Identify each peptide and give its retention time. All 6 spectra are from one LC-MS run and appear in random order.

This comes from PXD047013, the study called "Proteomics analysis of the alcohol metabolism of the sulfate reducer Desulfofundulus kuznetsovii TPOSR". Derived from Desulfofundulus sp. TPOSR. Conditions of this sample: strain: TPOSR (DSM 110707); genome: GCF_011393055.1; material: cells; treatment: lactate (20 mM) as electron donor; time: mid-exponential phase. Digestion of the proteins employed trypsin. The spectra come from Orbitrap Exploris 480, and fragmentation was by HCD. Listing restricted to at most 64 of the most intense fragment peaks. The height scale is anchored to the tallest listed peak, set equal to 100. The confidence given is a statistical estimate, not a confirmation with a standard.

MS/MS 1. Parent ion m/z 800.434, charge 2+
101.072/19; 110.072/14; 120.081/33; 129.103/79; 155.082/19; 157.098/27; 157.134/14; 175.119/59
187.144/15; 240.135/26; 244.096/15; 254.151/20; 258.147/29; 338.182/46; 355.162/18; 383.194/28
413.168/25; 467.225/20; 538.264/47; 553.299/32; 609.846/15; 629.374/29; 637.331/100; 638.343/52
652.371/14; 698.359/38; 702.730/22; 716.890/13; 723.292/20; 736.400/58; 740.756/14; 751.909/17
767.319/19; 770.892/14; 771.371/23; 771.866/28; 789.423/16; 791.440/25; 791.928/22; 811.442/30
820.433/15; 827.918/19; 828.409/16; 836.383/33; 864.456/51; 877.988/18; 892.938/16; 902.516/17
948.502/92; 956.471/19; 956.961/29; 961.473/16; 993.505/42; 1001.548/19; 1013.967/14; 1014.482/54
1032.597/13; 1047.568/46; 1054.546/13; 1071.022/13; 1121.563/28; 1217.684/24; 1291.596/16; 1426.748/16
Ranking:
1. PGVEGLVHISHLADR [confident]
Marked peaks:
948.502: y8+
175.119: y1+
1047.568: y9+
338.182: internal-HIS
698.359: y6+
553.299: b6+
811.442: y7+
383.194: b4+
791.440: precursor-H2O++
1217.684: y11+
791.928: precursor-NH3++
254.151: b3+
155.082: b2+
902.516: b9+
751.909: y14++
789.423: b8+
110.072: imm H
652.371: b7+
RT: 47.3 min

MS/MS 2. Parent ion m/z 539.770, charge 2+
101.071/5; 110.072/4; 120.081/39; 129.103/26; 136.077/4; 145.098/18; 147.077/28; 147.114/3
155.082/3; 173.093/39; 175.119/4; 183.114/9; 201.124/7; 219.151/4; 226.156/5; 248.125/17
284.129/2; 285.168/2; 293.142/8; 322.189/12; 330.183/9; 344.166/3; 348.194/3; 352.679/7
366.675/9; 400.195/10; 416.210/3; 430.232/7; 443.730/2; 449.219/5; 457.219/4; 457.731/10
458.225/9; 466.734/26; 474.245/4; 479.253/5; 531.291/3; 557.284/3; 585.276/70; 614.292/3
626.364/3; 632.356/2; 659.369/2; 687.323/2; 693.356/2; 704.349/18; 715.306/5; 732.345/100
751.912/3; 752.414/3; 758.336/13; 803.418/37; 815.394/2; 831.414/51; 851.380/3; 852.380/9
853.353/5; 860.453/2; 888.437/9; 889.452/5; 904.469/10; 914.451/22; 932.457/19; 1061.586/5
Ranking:
1. RQDGQFVTAG [confident]
Marked peaks:
732.345: b6+
585.276: b5+
831.414: b7+
120.081: imm F
173.093: internal-TA
803.418: a7+
147.077: y2+
466.734: b8++
914.451: b8-H2O+
932.457: b8+
704.349: a6+
145.098: internal-TA-CO
248.125: y3+
457.731: b8-H2O++
400.195: b3+
904.469: a8+
366.675: b6++
330.183: internal-FVT-H2O
183.114: internal-VT-H2O
458.225: b8-NH3++
293.142: b5++
201.124: internal-VT
101.071: imm Q
457.219: b4+
557.284: a5+
416.210: b7++
348.194: internal-FVT
155.082: internal-TA-H2O
285.168: b2+
RT: 14.3 min

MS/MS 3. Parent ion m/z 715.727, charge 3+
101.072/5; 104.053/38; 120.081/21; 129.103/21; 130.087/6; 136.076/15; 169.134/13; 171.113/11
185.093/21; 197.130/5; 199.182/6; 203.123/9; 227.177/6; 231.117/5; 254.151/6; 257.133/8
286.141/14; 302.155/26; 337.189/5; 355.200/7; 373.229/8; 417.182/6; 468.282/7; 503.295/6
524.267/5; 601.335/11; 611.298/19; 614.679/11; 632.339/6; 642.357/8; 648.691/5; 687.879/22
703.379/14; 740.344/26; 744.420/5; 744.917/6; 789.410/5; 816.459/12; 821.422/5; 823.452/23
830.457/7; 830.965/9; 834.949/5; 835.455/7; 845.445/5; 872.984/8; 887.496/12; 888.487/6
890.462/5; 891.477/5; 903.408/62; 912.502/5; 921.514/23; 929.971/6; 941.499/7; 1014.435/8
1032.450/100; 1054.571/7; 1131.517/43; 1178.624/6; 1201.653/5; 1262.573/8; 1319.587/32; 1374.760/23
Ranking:
1. TTTPVGTLPVYQALAEAREK [confident]
Marked peaks:
823.452: y15++
921.514: y17++
1374.760: y12+
687.879: y12++
185.093: b2-H2O+
129.103: y1-H2O+
136.076: imm Y
286.141: b3-H2O+
703.379: y6+
887.496: y8+
816.459: y7+
614.679: y17+++
872.984: y16++
468.282: internal-PVGTL
355.200: internal-TPVG
744.917: y13++ isotope
632.339: y5+
254.151: internal-PVG
503.295: y4+
1178.624: y10+
130.087: y1-NH3+
912.502: y17-H2O++
744.420: y13++
101.072: imm Q
RT: 34.2 min

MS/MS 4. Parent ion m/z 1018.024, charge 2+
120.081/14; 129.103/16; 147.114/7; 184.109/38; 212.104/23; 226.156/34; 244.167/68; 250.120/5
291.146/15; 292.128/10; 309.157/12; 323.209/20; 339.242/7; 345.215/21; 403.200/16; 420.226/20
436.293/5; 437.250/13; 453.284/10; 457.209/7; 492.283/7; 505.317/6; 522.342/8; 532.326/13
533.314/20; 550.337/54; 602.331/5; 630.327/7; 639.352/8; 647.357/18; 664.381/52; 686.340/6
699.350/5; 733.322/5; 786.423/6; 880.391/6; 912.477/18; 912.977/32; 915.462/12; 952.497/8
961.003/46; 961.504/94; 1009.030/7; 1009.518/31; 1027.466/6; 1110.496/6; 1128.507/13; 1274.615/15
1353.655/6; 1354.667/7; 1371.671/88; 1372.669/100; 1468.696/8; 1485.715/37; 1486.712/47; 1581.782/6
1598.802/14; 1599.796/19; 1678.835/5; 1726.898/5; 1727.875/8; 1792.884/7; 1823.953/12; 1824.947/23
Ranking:
1. NPPKINPPFDEFFFTPK [confident]
Marked peaks:
1372.669: y11+ isotope
961.504: y16++ isotope
1371.671: y11+
244.167: y2+
550.337: b5+
664.381: b6+
1486.712: y12+ isotope
961.003: y16++
184.109: a2+
1485.715: y12+
226.156: y2-H2O+
912.977: y15++ isotope
1009.518: precursor-NH3++
1824.947: y15+ isotope
212.104: b2+
345.215: y3+
420.226: b4-NH3+
533.314: b5-NH3+
323.209: internal-PPK
1599.796: y13+ isotope
647.357: b6-NH3+
912.477: y15++
129.103: y1-H2O+
1274.615: y10+
291.146: b3-H2O+
1598.802: y13+
120.081: imm F
437.250: b4+
532.326: b5-H2O+
309.157: b3+
1823.953: y15+
915.462: y7+
453.284: internal-PKIN
292.128: b3-NH3+
952.497: y16-NH3++
639.352: y5+
1468.696: y12-NH3+
522.342: a5+
339.242: internal-PKI
492.283: y4+
457.209: internal-PPFD
1354.667: y11-H2O+ isotope
147.114: y1+
1581.782: y13-NH3+
1353.655: y11-H2O+
786.423: y6+
686.340: y11++
733.322: internal-PPFDEF
1726.898: y14+
436.293: internal-PPKI
RT: 45.4 min

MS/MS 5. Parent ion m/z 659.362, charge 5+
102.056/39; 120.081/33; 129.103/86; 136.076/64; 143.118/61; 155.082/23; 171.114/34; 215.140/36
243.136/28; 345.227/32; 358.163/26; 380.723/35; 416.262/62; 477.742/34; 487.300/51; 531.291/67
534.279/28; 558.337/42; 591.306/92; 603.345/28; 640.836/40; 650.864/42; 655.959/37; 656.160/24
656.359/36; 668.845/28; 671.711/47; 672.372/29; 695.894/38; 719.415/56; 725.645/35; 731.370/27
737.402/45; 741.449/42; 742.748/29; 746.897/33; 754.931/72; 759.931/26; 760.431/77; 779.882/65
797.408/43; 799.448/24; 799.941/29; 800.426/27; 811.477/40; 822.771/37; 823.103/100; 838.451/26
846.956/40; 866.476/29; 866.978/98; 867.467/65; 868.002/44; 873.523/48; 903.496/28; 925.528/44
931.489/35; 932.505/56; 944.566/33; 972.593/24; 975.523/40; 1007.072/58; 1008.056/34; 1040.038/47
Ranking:
1. PGIKPMSADGLNVYDLLAHNTLVITKDAVAR [confident]
Marked peaks:
591.306: b12++
760.431: y7+
754.931: y14++
531.291: y5+
779.882: b15++
136.076: imm Y
416.262: y4+
143.118: internal-GI-CO
1007.072: y18++
719.415: y13++
873.523: y8+
671.711: y18+++
925.528: y17++
868.002: y16++
811.477: y15++
640.836: b13++
655.959: precursor-NH3^5
656.359: precursor-NH3^5 2nd isotope
215.140: internal-TL
380.723: y7++
171.114: internal-GI
477.742: b10++
345.227: y3+
742.748: y20+++
534.279: b11++
972.593: y9+
799.448: y22+++
656.160: precursor-NH3^5 isotope
155.082: b2+
RT: 42.6 min

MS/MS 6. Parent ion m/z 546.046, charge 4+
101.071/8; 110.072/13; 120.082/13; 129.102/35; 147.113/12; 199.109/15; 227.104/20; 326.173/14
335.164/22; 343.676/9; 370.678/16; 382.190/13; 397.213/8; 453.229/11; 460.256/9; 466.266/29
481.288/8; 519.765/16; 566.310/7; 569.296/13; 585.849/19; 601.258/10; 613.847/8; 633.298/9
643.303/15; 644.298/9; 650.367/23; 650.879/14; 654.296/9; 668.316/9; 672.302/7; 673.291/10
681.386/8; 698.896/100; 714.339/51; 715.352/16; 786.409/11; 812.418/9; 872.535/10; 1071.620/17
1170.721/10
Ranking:
1. IMHFNAAPEVAQELDRVLK [confident]
Marked peaks:
698.896: y12++
714.339: b6+
129.102: y1-H2O+
466.266: y12+++
650.367: y11++
227.104: internal-PE
585.849: y10++
1071.620: y9+
643.303: b5+
199.109: internal-PE-CO
326.173: internal-PEV
382.190: b3+
110.072: imm H
120.082: imm F
147.113: y1+
872.535: y7+
101.071: imm Q
RT: 37.8 min